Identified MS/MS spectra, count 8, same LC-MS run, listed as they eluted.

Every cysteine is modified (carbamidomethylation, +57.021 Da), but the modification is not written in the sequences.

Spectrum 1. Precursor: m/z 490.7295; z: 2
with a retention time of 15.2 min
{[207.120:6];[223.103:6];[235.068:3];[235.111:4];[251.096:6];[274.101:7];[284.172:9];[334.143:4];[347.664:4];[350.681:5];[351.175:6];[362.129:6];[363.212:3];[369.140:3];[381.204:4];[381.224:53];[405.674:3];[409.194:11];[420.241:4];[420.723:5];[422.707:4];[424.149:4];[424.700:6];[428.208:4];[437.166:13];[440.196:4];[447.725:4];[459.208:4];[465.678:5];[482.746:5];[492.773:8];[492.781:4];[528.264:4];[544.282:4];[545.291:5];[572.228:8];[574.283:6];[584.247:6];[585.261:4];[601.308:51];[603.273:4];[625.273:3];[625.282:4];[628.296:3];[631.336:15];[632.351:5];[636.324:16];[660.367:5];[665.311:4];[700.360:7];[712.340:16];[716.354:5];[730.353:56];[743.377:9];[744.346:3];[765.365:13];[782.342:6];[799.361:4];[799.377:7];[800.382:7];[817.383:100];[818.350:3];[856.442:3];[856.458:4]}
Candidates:
* YSEGYPHK	confident
PTMs: none
Theoretical neutral mass: 979.4399 Da
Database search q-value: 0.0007
Source protein: Serine hydroxymethyltransferase (glyA, A0ABY6HW69)
Position in protein: 54-61
Labelled peaks: 274.101 -> SEG internal | 284.172 -> y2 | 363.212 -> y3-H2O | 381.224 -> y3 | 409.194 -> y7^2 | 437.166 -> b4 | 544.282 -> y4 | 601.308 -> y5 | 712.340 -> y6-H2O | 730.353 -> y6 | 799.377 -> y7-H2O | 817.383 -> y7

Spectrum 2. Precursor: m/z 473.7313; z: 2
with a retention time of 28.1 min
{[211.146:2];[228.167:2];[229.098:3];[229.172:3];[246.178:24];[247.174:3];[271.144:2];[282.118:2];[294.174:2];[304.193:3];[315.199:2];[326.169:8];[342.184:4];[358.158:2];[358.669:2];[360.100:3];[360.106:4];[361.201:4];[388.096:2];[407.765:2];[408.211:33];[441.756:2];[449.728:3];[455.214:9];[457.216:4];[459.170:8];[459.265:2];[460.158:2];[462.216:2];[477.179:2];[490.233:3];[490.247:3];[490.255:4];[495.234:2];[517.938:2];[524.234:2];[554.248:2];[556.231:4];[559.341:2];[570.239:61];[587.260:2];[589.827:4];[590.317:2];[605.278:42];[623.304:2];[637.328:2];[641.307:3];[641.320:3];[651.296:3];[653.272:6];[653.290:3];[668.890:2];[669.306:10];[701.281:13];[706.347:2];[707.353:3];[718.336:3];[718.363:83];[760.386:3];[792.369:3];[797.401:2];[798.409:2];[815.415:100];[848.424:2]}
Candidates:
* MPLDEDVK	confident
PTMs: none
Theoretical neutral mass: 945.4477 Da
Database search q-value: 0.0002
Source protein: VCP-like ATPase (NEF87_004010, A0ABY6HW16)
Position in protein: 378-385
Labelled peaks: 229.098 -> b2 | 246.178 -> y2 | 326.169 -> PLD internal | 342.184 -> b3 | 358.158 -> LDE internal | 360.106 -> DED internal | 408.211 -> y7^2 | 455.214 -> PLDE internal | 457.216 -> b4 | 459.170 -> DEDV internal | 490.247 -> y4 | 570.239 -> PLDED internal | 587.260 -> y5-H2O | 605.278 -> y5 | 669.306 -> PLDEDV internal | 701.281 -> b6 | 718.363 -> y6 | 797.401 -> y7-H2O | 815.415 -> y7

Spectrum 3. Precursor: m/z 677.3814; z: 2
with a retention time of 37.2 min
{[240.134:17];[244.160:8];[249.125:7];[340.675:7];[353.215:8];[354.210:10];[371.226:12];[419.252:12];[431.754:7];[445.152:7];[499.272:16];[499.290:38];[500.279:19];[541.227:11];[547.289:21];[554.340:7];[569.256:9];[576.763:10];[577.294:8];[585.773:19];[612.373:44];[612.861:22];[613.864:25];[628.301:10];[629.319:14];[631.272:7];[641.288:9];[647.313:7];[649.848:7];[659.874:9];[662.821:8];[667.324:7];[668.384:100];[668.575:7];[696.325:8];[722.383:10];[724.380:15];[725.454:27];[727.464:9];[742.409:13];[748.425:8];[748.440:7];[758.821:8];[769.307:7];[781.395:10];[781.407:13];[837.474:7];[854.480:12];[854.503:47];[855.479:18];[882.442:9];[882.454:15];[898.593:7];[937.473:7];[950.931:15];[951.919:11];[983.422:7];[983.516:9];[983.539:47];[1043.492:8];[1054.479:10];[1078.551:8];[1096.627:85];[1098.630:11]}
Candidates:
* EKLEEILPTGPK	confident
PTMs: none
Theoretical neutral mass: 1352.7551 Da
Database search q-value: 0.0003
Source protein: 50S ribosomal protein L24 (NEF87_003557, A0ABY6HY79)
Position in protein: 127-138
Labelled peaks: 240.134 -> b2-H2O | 353.215 -> b3-H2O | 371.226 -> b3 | 499.290 -> y5 | 500.279 -> b4 | 547.289 -> b10-NH3^2 | 612.373 -> y6 | 612.861 -> y11^2 | 629.319 -> b5 | 668.384 -> parent-H2O^2 | 724.380 -> b6-H2O | 725.454 -> y7 | 742.409 -> b6 | 837.474 -> b7-H2O | 854.503 -> y8 | 855.479 -> b7 | 983.539 -> y9 | 1096.627 -> y10

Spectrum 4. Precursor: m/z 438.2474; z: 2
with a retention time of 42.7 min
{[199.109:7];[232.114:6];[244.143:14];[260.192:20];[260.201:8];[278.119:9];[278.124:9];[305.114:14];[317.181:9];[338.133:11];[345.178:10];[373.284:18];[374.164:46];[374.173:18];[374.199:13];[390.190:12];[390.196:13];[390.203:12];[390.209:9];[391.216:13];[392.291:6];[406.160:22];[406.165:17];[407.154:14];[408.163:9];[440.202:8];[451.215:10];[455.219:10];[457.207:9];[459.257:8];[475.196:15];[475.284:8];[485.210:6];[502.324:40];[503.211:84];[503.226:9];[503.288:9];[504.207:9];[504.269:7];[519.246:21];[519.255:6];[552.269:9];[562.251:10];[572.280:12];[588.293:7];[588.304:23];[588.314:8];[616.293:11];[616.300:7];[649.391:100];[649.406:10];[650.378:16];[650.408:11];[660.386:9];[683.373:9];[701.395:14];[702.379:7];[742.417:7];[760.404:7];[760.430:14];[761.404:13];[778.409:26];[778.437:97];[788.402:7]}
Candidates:
* PEFELLK	confident
PTMs: none
Theoretical neutral mass: 874.4800 Da
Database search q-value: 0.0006
Source protein: Galactokinase (galK, A0ABY6HQW0)
Position in protein: 2-8
Labelled peaks: 199.109 -> a2 | 260.201 -> y2 | 373.284 -> y3 | 374.173 -> b3 | 390.203 -> FEL internal | 406.160 -> EFE internal | 485.210 -> b4-H2O | 502.324 -> y4 | 503.211 -> b4 | 503.288 -> FELL internal | 519.246 -> EFEL internal | 588.304 -> a5 | 616.300 -> b5 | 649.391 -> y5 | 760.430 -> y6-H2O | 761.404 -> y6-NH3 | 778.437 -> y6

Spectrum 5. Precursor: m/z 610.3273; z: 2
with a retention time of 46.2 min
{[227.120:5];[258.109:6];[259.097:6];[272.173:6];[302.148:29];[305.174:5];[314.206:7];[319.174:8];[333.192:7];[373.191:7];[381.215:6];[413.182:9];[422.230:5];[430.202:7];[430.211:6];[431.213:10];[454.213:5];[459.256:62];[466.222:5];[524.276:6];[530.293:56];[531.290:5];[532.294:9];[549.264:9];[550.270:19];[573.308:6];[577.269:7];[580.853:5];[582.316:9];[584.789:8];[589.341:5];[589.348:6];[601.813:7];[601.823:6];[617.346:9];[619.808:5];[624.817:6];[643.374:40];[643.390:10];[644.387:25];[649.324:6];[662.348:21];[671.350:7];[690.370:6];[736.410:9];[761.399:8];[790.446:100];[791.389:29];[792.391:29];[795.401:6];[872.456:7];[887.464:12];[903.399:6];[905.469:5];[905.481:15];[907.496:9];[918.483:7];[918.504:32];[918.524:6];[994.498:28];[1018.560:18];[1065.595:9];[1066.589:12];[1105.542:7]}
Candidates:
* GPFQFIAPGASK	probable
PTMs: none
Theoretical neutral mass: 1218.6397 Da
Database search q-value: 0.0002
Source protein: Uncharacterized protein (NEF87_005006, A0ABY6I1P3)
Position in protein: 314-325
Labelled peaks: 302.148 -> b3 | 413.182 -> b4-NH3 | 430.211 -> b4 | 459.256 -> y5 | 524.276 -> y10-H2O^2 | 530.293 -> y6 | 573.308 -> y11-NH3^2 | 577.269 -> b5 | 601.813 -> parent-NH3^2 | 643.374 -> y7 | 690.370 -> b6 | 761.399 -> b7 | 790.446 -> y8 | 918.504 -> y9

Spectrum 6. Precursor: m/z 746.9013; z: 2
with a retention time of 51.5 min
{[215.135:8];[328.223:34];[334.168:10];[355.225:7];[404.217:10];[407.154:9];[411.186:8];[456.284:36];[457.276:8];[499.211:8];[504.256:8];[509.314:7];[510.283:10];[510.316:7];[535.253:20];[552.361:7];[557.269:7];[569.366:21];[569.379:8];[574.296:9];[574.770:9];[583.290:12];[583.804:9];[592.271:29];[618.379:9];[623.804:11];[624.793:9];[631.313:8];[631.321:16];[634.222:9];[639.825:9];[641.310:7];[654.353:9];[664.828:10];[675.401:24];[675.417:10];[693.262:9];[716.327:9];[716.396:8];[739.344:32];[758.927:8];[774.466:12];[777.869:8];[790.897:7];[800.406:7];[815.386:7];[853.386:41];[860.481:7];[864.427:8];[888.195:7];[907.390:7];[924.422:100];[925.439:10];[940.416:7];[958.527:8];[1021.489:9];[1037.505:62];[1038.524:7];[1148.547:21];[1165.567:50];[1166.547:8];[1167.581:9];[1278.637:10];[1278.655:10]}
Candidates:
* TIIQLANFGMQEK	confident
PTMs: none
Theoretical neutral mass: 1491.7755 Da
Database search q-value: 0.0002
Source protein: 4Fe-4S ferredoxin-type domain-containing protein (NEF87_003526, A0ABY6HV20)
Position in protein: 56-68
Labelled peaks: 215.135 -> b2 | 328.223 -> b3 | 404.217 -> y3 | 456.284 -> b4 | 535.253 -> y4 | 569.366 -> b5 | 574.770 -> y10-NH3^2 | 583.290 -> y10^2 | 592.271 -> y5 | 631.313 -> y11-NH3^2 | 639.825 -> y11^2 | 739.344 -> y6 | 853.386 -> y7 | 907.390 -> y8-NH3 | 924.422 -> y8 | 958.527 -> b9 | 1037.505 -> y9 | 1148.547 -> y10-NH3 | 1165.567 -> y10 | 1278.655 -> y11

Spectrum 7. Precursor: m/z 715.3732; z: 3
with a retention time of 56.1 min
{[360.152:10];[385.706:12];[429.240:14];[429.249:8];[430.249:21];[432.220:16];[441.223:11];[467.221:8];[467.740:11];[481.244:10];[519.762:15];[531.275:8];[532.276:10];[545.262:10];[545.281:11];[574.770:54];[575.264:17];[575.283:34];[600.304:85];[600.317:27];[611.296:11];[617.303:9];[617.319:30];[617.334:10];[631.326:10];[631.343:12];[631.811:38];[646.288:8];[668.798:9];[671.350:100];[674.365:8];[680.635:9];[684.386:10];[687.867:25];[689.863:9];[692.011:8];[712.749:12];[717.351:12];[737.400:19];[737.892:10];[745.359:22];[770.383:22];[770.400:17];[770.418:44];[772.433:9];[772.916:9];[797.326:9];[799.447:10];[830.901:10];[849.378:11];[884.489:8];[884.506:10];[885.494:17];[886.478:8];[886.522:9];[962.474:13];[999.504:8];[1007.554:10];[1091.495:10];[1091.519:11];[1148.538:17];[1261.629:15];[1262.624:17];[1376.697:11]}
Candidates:
* MFDRLDIAEGILVAGNPGAGK	probable
PTMs: none
Theoretical neutral mass: 2143.1096 Da
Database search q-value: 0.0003
Source protein: KH and PIN-domain containing protein (NEF87_000660, A0ABY6HLX1)
Position in protein: 275-295
Labelled peaks: 385.706 -> y9^2 | 429.249 -> y5 | 574.770 -> b10^2 | 600.304 -> y7 | 631.326 -> b11^2 | 671.350 -> y8 | 687.867 -> b12^2 | 737.400 -> b13^2 | 770.418 -> y9 | 772.916 -> b14^2 | 962.474 -> b8 | 999.504 -> b20^2 | 1091.519 -> b9 | 1148.538 -> b10 | 1261.629 -> b11 | 1262.624 -> b11 isotope

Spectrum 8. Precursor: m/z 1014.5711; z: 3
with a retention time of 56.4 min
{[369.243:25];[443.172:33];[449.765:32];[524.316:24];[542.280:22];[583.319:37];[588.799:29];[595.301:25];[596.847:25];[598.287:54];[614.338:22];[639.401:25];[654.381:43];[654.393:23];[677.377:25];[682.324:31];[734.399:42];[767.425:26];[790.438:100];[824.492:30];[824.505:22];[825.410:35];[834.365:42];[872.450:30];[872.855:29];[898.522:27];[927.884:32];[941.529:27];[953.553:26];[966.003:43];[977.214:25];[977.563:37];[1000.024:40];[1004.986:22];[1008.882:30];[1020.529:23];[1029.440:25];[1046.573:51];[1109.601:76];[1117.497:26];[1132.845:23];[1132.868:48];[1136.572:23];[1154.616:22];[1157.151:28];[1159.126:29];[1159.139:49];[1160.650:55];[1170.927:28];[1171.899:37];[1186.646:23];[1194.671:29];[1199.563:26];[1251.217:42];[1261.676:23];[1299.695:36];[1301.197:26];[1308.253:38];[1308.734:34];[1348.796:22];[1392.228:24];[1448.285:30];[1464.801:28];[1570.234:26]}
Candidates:
* IANELLAVQGKPIDIGGYYKPVEELAIK	probable
PTMs: none
Theoretical neutral mass: 3040.6849 Da
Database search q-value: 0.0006
Source protein: Isocitrate dehydrogenase (NADP(+)) (NEF87_000071, A0ABY6HMJ4)
Position in protein: 702-729
Labelled peaks: 449.765 -> y8^2 | 654.381 -> b6 | 790.438 -> y14^2 | 824.492 -> b8 | 898.522 -> y8 | 1000.024 -> b19-NH3^2 | 1008.882 -> parent-NH3^3 | 1109.601 -> y20^2 | 1159.139 -> y21^2 | 1194.671 -> y22^2 | 1251.217 -> y23^2 | 1299.695 -> b24^2 | 1448.285 -> b27^2 | 1464.801 -> y27^2

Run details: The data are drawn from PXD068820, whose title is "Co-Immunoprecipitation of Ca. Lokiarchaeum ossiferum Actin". Sample from Candidatus Lokiarchaeum ossiferum. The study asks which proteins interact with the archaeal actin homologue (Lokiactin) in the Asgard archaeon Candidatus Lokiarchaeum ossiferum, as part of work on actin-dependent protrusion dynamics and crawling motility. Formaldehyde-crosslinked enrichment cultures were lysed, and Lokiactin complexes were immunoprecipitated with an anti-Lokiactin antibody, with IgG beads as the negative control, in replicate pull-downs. Sample conditions: material: formaldehyde-crosslinked cell lysate; treatment: anti-Lokiactin antibody pull-down; extract: immunoprecipitation, on-bead digest. The proteins were cleaved with trypsin. Note that the instrument was timsTOF HT.